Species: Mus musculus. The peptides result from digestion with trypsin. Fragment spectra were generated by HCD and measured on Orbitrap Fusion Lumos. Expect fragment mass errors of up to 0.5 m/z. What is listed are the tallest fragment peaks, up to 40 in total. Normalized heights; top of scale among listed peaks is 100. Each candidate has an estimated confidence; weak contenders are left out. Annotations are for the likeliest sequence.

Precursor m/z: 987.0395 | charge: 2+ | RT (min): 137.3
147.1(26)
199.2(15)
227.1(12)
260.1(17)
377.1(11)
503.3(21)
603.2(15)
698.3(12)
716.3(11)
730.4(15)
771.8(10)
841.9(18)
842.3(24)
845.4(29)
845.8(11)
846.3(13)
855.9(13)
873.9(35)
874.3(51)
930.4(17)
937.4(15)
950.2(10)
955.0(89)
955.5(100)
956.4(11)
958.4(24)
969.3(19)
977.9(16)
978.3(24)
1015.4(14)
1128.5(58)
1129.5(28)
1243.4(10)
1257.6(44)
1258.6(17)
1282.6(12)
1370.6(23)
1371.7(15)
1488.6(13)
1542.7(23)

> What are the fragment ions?
147.1 = y1; 260.1 = y2; 503.3 = y4; 730.4 = y6; 958.4 = y8; 1257.6 = y11; 1370.6 = y12; 1542.7 = y14; 771.8 = y14++; 873.9 = y16++; 930.4 = y17++; 227.1 = b2; 603.2 = b6; 716.3 = b7; 1015.4 = b10; 1243.4 = b12; 698.3 = b7-H2O; 199.2 = a2; 845.4 = b8 or y7; 1128.5 = y10 or b11; 977.9 = precursor-H2O++; 1258.6 = y11 13C

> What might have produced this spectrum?
LLGM[Oxidation]GDIEGLIDKVNELK
Assignment confidence: firm